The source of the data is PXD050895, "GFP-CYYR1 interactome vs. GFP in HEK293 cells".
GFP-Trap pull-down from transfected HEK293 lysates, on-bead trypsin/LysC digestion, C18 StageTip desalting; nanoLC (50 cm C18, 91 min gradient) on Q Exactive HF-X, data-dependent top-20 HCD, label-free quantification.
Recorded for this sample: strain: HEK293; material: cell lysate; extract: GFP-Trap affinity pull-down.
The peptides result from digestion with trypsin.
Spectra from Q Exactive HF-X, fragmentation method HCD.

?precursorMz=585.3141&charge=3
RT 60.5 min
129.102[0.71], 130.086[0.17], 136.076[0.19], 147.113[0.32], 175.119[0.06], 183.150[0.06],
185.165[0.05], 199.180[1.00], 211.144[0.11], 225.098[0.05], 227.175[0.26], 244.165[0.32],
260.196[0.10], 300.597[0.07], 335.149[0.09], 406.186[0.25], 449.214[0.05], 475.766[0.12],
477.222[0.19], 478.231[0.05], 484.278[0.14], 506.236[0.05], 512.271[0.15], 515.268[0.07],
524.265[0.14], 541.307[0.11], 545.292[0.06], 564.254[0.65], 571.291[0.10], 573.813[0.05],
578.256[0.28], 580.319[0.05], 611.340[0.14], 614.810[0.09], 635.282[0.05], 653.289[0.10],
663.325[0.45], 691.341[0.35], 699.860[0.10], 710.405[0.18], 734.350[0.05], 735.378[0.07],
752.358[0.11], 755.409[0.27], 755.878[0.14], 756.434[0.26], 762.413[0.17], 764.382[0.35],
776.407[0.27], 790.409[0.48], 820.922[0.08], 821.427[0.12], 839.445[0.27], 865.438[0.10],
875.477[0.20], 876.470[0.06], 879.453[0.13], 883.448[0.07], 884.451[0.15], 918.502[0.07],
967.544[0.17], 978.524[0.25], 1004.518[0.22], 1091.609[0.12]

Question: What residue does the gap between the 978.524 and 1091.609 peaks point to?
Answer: Spacing 113.085 -> leucine or isoleucine (L/I), residue mass 113.084.

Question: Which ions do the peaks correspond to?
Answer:
ion	m/z
y1 +R	175.119
y3 +CG	335.149
y4 +A	406.186
y5 +A	477.222
y6 +S	564.254
y7 +V	663.325
y8 +I	776.407
y9 +V	875.477
y10 +E	1004.518
y11^2 +H	571.291
y12^2 +S	614.810
y14^2 +GL	699.860
y15^2 +E	764.382
y16^2 +I	820.922
b2 +LI	227.175
b8	879.453
b9 +V	978.524
b10 +I	1091.609
b16^2	790.409
y14-NH3^2	691.341
a2	199.180
int SH	225.098
y16^2 iso1	821.427

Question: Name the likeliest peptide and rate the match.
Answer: LIEGLSHEVIVSAACGR
Conf.: firm, 99%
Alternative assignments: -